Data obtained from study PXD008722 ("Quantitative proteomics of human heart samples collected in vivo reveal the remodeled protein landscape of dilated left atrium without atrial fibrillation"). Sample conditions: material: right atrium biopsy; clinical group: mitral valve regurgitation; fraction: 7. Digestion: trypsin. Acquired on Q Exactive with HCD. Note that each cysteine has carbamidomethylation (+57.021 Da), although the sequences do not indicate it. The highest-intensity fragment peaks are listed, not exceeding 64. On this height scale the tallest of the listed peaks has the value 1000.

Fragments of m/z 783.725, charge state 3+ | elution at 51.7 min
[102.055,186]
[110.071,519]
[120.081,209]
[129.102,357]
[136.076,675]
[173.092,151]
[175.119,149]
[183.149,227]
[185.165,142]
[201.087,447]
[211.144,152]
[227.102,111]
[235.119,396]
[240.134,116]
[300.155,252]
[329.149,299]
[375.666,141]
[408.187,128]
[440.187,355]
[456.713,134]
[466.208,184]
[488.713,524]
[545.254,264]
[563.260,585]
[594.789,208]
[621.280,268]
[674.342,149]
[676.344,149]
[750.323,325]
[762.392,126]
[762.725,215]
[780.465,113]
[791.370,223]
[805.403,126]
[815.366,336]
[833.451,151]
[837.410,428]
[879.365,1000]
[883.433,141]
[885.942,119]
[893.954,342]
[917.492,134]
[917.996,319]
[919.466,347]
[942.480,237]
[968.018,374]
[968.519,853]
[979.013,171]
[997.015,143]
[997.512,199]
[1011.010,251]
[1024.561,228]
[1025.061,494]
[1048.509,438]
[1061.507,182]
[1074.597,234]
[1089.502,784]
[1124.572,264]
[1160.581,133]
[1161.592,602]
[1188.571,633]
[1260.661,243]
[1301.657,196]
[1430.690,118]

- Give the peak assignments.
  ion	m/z
y2	329.149
y3	466.208
y4	563.260
y5	676.344
y6	791.370
y7	919.466
y8	1048.509
y9	1161.592
y10	1260.661
b5	621.280
b6	750.323
b6 2+	375.666
b7	879.365
b7 2+	440.187
b8 2+	488.713
b9	1089.502
b9 2+	545.254
b10	1188.571
b10 2+	594.789
b11	1301.657
b12	1430.690
b14 2+	837.410
b15 2+	893.954
b16 2+	942.480
b17 2+	1011.010
b7-CH4SO	815.366
b10-CH4SO	1124.572
a9	1061.507
a10	1160.581
precursor-CH4SO 3+	762.392
int PL-CO	183.149
int PL	211.144
int EP	227.102
int PH	235.119
E immonium	102.055
H immonium	110.071
F immonium	120.081
Y immonium	136.076
precursor-CH4SO 3+ isotope	762.725

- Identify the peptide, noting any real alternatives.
  RYGPM(+15.99)EEPLVIEKDLPHYF
Match probability: 0.99
Alternatives: none